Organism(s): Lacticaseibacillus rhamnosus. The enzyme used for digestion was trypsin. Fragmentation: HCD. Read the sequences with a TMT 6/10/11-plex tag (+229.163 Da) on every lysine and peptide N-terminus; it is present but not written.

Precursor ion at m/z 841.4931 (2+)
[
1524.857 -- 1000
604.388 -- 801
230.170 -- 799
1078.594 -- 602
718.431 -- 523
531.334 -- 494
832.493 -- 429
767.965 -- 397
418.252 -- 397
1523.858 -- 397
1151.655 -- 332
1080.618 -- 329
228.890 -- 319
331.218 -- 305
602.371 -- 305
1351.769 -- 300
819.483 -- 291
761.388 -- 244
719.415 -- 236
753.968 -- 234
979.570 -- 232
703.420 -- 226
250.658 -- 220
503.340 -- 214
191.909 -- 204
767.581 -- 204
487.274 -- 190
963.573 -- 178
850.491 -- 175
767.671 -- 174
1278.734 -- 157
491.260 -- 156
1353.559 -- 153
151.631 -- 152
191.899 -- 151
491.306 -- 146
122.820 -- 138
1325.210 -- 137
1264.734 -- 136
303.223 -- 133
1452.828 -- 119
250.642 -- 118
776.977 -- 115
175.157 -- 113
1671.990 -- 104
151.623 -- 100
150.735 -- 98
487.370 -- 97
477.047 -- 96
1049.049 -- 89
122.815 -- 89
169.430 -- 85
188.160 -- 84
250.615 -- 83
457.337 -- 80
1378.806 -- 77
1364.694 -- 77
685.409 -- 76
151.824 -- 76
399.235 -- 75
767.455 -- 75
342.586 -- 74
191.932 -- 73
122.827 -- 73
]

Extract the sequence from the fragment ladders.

The precursor sits at m/z 841.4931 with charge 2+, so the neutral mass is 1680.972 Da.

The y ladder begins at 19.018 (water plus a proton) and is read from the C-terminus:
y(n) 604.388: +585.370 = an unresolved gap
y(n) 719.415: +115.027 = D
y(n) 832.493: +113.078 = L/I
y(n) 979.570: +147.077 = F
y(n) 1080.618: +101.048 = T
y(n) 1151.655: +71.037 = A
y(n) 1264.734: +113.079 = L/I
y(n) 1351.769: +87.035 = S
From the last y ion to the intact peptide (MH+): 330.21 = T with the terminal +229.16

b ions in order from the N-terminus, measured from a proton (1.007):
b1 331.218: +330.211 = T with the terminal +229.16
b2 418.252: +87.034 = S
b3 531.334: +113.082 = L/I
b4 602.371: +71.037 = A
b5 703.420: +101.049 = T
b6 850.491: +147.071 = F
b7 963.573: +113.082 = L/I
b8 1078.594: +115.021 = D
From the last b ion up to MH+ less water: 585.37 = an unresolved gap

Combined: TSLATFLD[gap 585.370]. These steps give only the mass of each gap. I and L are not distinguished.

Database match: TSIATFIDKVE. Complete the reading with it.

585.370: K(tmt)VE, 585.369 by calculation
Calculated mass 1680.970 Da; observed 1680.972 Da.

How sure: confident
Matched peaks:
230.170: whole tag
303.223: a1
331.218: b1
418.252: b2
457.337: internal KV
503.340: a3
531.334: b3
602.371: b4
604.388: y3
685.409: b5-H2O
703.420: b5
718.431: b9++
719.415: y4
767.965: b10++
832.493: y5
850.491: b6
963.573: b7
979.570: y6
1078.594: b8
1080.618: y7
1151.655: y8
1264.734: y9
1351.769: y10